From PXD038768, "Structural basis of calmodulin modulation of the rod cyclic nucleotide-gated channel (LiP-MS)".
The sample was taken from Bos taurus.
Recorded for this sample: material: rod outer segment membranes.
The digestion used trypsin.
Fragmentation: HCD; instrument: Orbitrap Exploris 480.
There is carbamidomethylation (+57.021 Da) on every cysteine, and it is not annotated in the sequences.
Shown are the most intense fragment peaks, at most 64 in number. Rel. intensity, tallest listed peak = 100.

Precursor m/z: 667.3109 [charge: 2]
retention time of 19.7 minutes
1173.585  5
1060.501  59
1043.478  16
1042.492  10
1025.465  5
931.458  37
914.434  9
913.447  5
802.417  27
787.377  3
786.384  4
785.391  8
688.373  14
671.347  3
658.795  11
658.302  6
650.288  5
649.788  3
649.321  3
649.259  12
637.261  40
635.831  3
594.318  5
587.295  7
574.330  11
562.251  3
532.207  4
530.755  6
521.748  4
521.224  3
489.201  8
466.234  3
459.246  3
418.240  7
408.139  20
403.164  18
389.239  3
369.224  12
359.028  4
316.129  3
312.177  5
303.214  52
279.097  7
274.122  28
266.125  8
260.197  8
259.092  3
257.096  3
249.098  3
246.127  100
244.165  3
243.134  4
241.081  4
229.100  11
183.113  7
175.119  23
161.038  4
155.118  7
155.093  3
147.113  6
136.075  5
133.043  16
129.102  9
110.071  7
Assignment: CLEENNGVDKR (confidence 70%) / CIEENNGVDKR (confidence 30%)
Explained peaks under the best match:
| m/z | ion |
|---|---|
| 175.119 | y1 |
| 303.214 | y2 |
| 418.240 | y3 |
| 574.330 | y5 |
| 688.373 | y6 |
| 802.417 | y7 |
| 931.458 | y8 |
| 466.234 | y8^2 |
| 1060.501 | y9 |
| 530.755 | y9^2 |
| 1173.585 | y10 |
| 587.295 | y10^2 |
| 274.122 | b2 |
| 403.164 | b3 |
| 532.207 | b4 |
| 671.347 | y6-NH3 |
| 785.391 | y7-NH3 |
| 913.447 | y8-H2O |
| 914.434 | y8-NH3 |
| 1042.492 | y9-H2O |
| 1043.478 | y9-NH3 |
| 521.748 | y9-H2O^2 |
| 133.043 | a1 |
| 246.127 | a2 |
| 658.302 | prec-H2O^2 |
| 658.795 | prec-NH3^2 |
| 241.081 | int EE-H2O |
| 243.134 | int LE |
| 259.092 | int EE |